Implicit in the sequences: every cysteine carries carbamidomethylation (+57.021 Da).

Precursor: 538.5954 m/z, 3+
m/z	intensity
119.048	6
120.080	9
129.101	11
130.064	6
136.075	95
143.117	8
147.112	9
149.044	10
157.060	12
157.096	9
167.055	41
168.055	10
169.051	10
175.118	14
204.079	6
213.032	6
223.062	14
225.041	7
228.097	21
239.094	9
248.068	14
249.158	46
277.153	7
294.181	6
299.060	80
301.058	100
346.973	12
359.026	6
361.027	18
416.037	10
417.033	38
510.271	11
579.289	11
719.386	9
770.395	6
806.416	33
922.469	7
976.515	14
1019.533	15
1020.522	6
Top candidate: YLSCAPSSAHVFFK
P(correct): 90%
Alternatives: none
PTMs: only the fixed ones | Elemental formula: C75H108N18O20S | Monoisotopic mass: 1612.7708 Da | Share of listed intensity explained: 30% | Cleavages seen: 5 of 13 | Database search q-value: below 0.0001 | Source protein: Glycosyltransferase (NITMOv2_4084, A0A0K2GIN6) | Residues: 70-83
Peak annotations:
119.048	6	?
120.080	9	imm. F
129.101	11	y1-H2O
130.064	6	?
136.075	95	imm. Y
143.117	8	?
147.112	9	y1
149.044	10	?
157.060	12	?
157.096	9	?
167.055	41	?
168.055	10	?
169.051	10	?
175.118	14	?
204.079	6	?
213.032	6	?
223.062	14	?
225.041	7	?
228.097	21	?
239.094	9	?
248.068	14	?
249.158	46	a2
277.153	7	b2
294.181	6	y2
299.060	80	?
301.058	100	?
346.973	12	?
359.026	6	?
361.027	18	?
416.037	10	?
417.033	38	?
510.271	11	y9++
579.289	11	internal PSSAHV
719.386	9	?
770.395	6	?
806.416	33	?
922.469	7	y8
976.515	14	?
1019.533	15	y9
1020.522	6	?

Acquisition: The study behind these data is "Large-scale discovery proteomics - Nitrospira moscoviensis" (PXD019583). Biological source: Nitrospira moscoviensis. Sample conditions: run type: fraction series; strain: M-1; genome: NZ_CP011801.1; material: cells; medium: NOB mineral salts medium with nitrite; setting: membrane bioreactor, steady state; extract: soluble protein fraction, high pH reversed-phase fractionated; fraction: high pH fraction 8. The proteins had been digested by trypsin. Spectra from Q Exactive.